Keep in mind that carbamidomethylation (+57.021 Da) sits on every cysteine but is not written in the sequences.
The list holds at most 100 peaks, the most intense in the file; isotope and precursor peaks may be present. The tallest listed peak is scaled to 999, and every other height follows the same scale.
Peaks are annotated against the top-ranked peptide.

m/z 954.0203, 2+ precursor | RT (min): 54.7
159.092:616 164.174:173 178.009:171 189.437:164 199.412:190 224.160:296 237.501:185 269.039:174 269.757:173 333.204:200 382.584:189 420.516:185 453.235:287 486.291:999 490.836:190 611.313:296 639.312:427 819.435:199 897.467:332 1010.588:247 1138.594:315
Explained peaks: Imm-W = 159.092, b4-NH3 = 453.235, y4 = 486.291, b5-NH3 = 639.312, b7 = 897.467, y9 = 1138.594
Rank 1: QLLDWLQIYTFPLEK
Confidence: 60%
Observed mass: 1906.026 Da

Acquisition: The material is from Periplaneta americana. Recorded for this sample: material: brain tissue; treatment: commercial pesticide (Laxman Rekha). The peptides result from digestion with trypsin. Measured on Q Exactive (HCD).